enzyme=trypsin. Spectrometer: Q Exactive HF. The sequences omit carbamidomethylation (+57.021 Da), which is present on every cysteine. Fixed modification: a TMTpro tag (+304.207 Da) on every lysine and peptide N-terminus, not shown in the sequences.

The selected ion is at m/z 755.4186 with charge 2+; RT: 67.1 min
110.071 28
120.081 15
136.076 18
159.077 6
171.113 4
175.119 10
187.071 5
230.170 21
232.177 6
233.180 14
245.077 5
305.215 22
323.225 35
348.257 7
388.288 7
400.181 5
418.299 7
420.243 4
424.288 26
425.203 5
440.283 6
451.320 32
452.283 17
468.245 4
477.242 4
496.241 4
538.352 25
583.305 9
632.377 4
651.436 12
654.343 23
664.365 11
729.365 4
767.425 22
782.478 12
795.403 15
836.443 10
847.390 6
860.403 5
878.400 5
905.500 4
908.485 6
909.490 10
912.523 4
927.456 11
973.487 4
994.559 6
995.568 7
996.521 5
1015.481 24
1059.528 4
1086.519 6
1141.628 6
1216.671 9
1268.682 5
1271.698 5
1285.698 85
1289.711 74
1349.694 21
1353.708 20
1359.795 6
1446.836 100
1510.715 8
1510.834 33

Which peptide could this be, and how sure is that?
- FM[+15.9949]EMLSK - 0.95

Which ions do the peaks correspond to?
imm(F) (120.081) | cleaved tag (305.215) | a1 (424.288) | y1 (451.320) | b1 (452.283) | y2 (538.352) | y3 (651.436) | b3-CH4SO (664.365) | y4 (782.478) | b4-CH4SO (795.403) | b5-CH4SO (908.485) | y6-CH4SO (994.559) | y6-CH4SO isotope (995.568) | b6 (1059.528)